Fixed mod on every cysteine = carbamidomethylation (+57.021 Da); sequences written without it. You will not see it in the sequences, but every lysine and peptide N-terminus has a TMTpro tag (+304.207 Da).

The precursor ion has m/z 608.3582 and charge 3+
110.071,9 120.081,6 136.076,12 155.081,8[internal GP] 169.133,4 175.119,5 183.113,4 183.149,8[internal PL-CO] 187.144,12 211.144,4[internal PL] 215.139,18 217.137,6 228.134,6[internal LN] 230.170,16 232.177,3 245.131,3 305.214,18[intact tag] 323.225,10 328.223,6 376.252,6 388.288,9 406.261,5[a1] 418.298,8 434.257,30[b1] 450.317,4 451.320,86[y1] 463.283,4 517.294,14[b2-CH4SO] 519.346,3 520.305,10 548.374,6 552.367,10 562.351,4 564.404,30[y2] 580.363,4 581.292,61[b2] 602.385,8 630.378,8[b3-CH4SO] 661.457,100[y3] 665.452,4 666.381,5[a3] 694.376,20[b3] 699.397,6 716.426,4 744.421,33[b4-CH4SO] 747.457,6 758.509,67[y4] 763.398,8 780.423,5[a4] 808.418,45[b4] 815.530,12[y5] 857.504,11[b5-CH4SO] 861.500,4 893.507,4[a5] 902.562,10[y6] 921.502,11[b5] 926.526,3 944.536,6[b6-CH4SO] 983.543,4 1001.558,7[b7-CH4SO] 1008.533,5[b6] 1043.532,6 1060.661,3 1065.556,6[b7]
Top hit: EM[Oxidation]LNISGPPLK
Estimated confidence: 99%
Modified residues: oxidation on M2
Elemental formula: C69[13C]14H141N15[15N]4O23S
Error: +0.4 ppm
Share of listed intensity explained: 72%
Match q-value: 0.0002
Protein: Cytosol aminopeptidase (Lap3, Q9CPY7)
Protein positions: 69-79
Protein's organism: Mus musculus
Order taken from the database: none

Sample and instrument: Sample organism: Mus musculus. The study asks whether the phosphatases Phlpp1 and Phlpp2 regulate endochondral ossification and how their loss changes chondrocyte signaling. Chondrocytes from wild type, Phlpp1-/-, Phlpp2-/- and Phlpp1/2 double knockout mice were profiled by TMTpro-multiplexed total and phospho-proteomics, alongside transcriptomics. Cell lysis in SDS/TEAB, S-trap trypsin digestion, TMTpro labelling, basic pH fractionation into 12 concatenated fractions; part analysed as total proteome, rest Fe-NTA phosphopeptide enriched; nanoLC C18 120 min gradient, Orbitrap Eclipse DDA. Conditions of this sample: material: chondrocytes; extract: total protein (unenriched); fraction: 08. The enzyme used for digestion was trypsin.